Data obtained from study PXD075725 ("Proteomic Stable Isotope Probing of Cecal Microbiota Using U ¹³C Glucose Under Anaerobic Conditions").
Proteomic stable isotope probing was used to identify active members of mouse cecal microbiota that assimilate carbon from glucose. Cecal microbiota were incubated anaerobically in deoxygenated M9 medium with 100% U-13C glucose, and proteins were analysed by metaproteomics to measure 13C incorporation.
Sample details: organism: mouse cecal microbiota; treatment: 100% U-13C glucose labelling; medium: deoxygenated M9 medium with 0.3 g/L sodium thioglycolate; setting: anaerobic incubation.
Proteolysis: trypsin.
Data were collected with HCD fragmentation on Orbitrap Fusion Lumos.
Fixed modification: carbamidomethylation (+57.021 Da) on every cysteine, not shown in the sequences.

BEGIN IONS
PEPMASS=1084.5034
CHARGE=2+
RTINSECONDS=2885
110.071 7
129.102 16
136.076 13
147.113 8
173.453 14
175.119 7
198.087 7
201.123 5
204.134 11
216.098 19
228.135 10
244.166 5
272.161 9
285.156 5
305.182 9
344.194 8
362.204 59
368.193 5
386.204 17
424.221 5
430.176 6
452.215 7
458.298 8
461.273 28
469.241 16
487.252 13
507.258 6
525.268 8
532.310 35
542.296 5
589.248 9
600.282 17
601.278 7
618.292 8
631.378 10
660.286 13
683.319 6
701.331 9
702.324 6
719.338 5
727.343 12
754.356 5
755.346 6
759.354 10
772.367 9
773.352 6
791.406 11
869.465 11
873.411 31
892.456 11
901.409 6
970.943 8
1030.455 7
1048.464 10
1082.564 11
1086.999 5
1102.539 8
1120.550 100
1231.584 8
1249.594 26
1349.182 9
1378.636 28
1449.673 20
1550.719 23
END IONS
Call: TGINTMTAEEPMTCVAVGTGK
Posterior probability: 0.99
Modified residues: only the fixed ones | Calculated mass: 2166.9959 Da | Mass error: -1.7 ppm | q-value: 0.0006 | Residues whose order the peaks leave open: T1-I3, P11-M12
What each peak is: 129.102 is y1-H2O | 147.113 is y1 | 198.087 is internal-NT-H2O | 204.134 is y2 | 216.098 is internal-NT | 228.135 is internal-IN | 244.166 is a3 | 272.161 is b3 | 285.156 is internal-GIN | 305.182 is y3 | 344.194 is y4-H2O | 362.204 is y4 | 368.193 is b4-H2O | 386.204 is b4 | 461.273 is y5 | 469.241 is b5-H2O | 487.252 is b5 | 532.310 is y6 | 589.248 is internal-PMTCV | 600.282 is b6-H2O | 618.292 is b6 | 631.378 is y7 | 660.286 is internal-PMTCVA | 701.331 is b7-H2O | 719.338 is b7 | 772.367 is b8-H2O | 773.352 is b8-NH3 | 791.406 is y8 | 892.456 is y9 | 901.409 is b9-H2O | 1030.455 is b10-H2O | 1048.464 is b10 | 1102.539 is y11-H2O | 1120.550 is y11 | 1231.584 is y12-H2O | 1249.594 is y12 | 1378.636 is y13 | 1449.673 is y14 | 1550.719 is y15